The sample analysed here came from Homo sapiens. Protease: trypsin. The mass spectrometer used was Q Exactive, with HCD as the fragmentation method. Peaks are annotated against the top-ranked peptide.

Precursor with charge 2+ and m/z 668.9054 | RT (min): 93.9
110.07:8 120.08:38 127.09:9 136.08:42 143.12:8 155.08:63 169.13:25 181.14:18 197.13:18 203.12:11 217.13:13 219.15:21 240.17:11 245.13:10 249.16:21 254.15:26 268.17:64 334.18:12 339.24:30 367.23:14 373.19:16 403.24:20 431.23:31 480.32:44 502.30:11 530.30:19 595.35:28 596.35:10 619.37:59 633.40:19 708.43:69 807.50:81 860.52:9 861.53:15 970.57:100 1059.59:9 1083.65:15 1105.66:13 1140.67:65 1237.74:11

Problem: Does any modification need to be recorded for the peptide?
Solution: Yes, it has a heavy SILAC label on R12.

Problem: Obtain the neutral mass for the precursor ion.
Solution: Applying (m/z − 1.00728) × 2 yields 1335.796 Da.

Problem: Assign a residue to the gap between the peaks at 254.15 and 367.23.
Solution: Delta = 113.08; match: leucine or isoleucine (L/I) (residue mass 113.08).

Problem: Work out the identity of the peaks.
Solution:
m/z 181.14: y1 +R(+6.02)
m/z 480.32: y4 +SIV
m/z 595.35: y5 +D
m/z 708.43: y6 +I
m/z 807.50: y7 +V
m/z 970.57: y8 +Y
m/z 1083.65: y9 +L
m/z 1140.67: y10 +G
m/z 1237.74: y11 +P
m/z 619.37: y11^2+
m/z 197.13: b2 +VP
m/z 254.15: b3 +G
m/z 367.23: b4 +L
m/z 530.30: b5 +Y
m/z 169.13: a2
m/z 339.24: a4
m/z 502.30: a5
m/z 127.09: int PG-CO
m/z 155.08: int PG
m/z 268.17: int PGL
m/z 334.18: int GLY
m/z 431.23: int PGLY
m/z 136.08: immonium Y

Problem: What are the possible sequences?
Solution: VPGLYVIDSIVR(+6.02)
Est. probability: 90%

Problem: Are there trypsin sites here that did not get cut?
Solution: Zero missed sites.